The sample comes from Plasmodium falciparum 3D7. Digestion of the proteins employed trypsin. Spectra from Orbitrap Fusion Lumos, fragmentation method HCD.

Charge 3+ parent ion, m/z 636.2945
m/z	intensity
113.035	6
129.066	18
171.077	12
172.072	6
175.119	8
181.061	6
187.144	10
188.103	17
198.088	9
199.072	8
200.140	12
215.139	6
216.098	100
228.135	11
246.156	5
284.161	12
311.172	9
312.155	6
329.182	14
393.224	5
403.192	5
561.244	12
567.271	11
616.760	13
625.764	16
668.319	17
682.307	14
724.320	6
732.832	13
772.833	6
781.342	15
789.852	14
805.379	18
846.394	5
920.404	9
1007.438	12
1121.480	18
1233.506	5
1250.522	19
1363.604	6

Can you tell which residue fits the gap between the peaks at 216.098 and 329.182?
A difference of 113.084 is observed; it matches leucine or isoleucine (L/I), residue mass 113.084.

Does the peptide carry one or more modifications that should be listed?
Yes, report propionamide on C13.

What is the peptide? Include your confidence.
TNINTLENSDHTC[Propionamide]FAR [90%]

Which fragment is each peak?
y1 at 175.119, internal TL-CO at 187.144, a2 at 188.103, b2-H2O at 198.088, b2-NH3 at 199.072, internal NI-CO at 200.140, internal TL at 215.139, b2 at 216.098, internal NI at 228.135, y2 at 246.156, b3-H2O at 311.172, b3-NH3 at 312.155, b3 at 329.182, y3 at 393.224, y6^2 at 403.192, y9^2 at 561.244, y4 at 567.271, y10-H2O^2 at 616.760, y10^2 at 625.764, y5 at 668.319, y11^2 at 682.307, y12-NH3^2 at 724.320, y12^2 at 732.832, y13-NH3^2 at 781.342, y13^2 at 789.852, y6 at 805.379, y14^2 at 846.394, y7 at 920.404, y8 at 1007.438, y9 at 1121.480, y10-NH3 at 1233.506, y10 at 1250.522, y11 at 1363.604

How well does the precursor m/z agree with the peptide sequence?
Theory gives m/z 636.2953; the error is then -1.2 ppm.

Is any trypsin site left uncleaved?
No site was missed.

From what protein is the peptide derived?
Rhoptry-associated protein 2 (PF3D7_0501600, Q8I484), residues 76 to 91.

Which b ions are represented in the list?
b2 and b3.